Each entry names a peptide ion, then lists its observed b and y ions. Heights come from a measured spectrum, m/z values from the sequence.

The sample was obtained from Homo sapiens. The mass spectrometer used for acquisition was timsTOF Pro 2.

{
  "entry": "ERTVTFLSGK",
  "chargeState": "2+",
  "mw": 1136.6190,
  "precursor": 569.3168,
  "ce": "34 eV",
  "peaks": [[404.250, 100, "y4+"], [551.319, 79, "y5+"], [734.383, 34, "b6+"], [751.435, 73, "y7+"], [852.483, 95, "y8+"]]
}

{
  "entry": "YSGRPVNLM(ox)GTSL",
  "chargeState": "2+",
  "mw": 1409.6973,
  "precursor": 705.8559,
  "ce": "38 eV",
  "peaks": [[219.134, 62, "y2+"], [464.225, 39, "b4+"], [637.323, 36, "y6+"], [660.346, 15, "b6+"], [751.365, 35, "y7+"], [774.389, 100, "b7+"], [887.473, 64, "b8+"], [947.487, 15, "y9+"], [1034.509, 42, "b9+"], [1091.530, 53, "b10+"], [1192.578, 32, "b11+"], [1247.641, 15, "y12+"]]
}

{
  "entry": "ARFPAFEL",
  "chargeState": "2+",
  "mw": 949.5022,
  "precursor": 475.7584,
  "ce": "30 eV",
  "peaks": [[375.214, 57, "b3+"], [472.267, 50, "b4+"], [543.304, 100, "b5+"], [690.372, 87, "b6+"], [723.371, 67, "y6+"], [819.415, 83, "b7+"]]
}